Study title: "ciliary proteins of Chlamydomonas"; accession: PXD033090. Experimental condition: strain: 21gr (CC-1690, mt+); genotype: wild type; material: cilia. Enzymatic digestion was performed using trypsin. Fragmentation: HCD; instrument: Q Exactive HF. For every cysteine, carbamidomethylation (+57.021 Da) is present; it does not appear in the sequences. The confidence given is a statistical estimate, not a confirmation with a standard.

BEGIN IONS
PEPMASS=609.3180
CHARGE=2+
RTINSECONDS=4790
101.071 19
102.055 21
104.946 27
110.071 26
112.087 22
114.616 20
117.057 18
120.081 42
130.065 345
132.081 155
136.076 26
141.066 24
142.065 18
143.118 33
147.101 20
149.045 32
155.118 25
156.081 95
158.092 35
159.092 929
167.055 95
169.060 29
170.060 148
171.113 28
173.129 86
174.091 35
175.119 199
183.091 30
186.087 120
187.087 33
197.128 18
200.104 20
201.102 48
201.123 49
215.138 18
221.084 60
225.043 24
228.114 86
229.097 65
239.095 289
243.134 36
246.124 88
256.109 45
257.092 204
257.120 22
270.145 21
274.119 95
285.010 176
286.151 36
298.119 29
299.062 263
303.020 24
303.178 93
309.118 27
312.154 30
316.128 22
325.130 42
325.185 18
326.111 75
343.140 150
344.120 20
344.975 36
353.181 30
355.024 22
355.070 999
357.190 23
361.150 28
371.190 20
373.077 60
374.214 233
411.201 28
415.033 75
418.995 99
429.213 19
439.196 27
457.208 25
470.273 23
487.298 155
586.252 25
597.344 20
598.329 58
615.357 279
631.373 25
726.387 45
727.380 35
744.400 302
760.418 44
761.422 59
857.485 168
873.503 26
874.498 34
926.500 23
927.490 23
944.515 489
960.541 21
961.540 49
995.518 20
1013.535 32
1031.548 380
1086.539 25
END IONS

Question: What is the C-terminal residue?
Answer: Arginine (R).

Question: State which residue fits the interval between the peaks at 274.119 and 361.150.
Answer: The match is serine (S): gap 87.031, residue mass 87.032.

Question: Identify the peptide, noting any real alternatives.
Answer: WSSLEQLAQR - 99%

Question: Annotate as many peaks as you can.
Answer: 175.119: y1, 303.178: y2, 374.214: y3, 487.298: y4, 615.357: y5, 744.400: y6, 857.485: y7, 944.515: y8, 1031.548: y9, 274.119: b2, 361.150: b3, 158.092: y1-NH3, 286.151: y2-NH3, 357.190: y3-NH3, 470.273: y4-NH3, 598.329: y5-NH3, 726.387: y6-H2O, 727.380: y6-NH3, 926.500: y8-H2O, 927.490: y8-NH3, 1013.535: y9-H2O, 256.109: b2-H2O, 343.140: b3-H2O, 246.124: a2, 173.129: int. SL-CO, 200.104: int. AQ, 201.123: int. SL, 215.138: int. LE-CO, 243.134: int. LE, 353.181: int. LEQ-H2O, 371.190: int. LEQ, 101.071: imm. Q, 102.055: imm. E, 112.087: imm. R-NH3, 159.092: imm. W